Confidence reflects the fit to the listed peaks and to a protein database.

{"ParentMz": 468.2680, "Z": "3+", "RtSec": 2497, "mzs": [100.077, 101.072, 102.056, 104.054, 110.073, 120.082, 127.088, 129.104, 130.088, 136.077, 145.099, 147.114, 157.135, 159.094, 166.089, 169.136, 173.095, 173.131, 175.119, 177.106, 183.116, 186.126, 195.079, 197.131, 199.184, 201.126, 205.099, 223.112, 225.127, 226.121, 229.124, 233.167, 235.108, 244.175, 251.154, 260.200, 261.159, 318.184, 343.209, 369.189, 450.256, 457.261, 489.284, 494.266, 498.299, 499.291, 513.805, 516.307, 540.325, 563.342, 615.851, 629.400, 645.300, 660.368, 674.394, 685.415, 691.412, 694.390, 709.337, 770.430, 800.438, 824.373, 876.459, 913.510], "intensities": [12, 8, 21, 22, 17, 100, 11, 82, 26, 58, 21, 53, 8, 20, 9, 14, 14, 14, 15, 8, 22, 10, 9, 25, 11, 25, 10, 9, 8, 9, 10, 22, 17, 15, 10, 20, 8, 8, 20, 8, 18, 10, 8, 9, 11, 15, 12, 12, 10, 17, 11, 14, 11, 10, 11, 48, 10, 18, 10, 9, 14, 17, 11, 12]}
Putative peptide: ATGFLLDPVKGER, probable
Modifications: none; Molecular formula: C63H103N17O19; Theoretical neutral mass: 1401.7616 Da; Bonds covered: 7 of 12; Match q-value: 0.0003; Source protein: Plectin (PLEC, Q15149); Measured neutral mass: 1401.782 Da; Residues whose order the peaks leave open: A1-T2, G3-F4, P8-V9, K10-E12
Fragment ions:
102.056	imm. E
120.082	imm. F
145.099	a2
173.095	b2
175.119	y1
318.184	internal-GFL
343.209	y6 2+
457.261	y8 2+
489.284	y4
513.805	y9 2+
615.851	y11 2+
685.415	y6
800.438	y7
913.510	y8

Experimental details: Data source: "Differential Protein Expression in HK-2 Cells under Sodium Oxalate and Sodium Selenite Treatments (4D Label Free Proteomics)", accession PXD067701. The specimen is from Homo sapiens. Sample details: strain: HK-2; material: cells. The proteins underwent trypsin digestion. These are HCD spectra acquired on Q Exactive.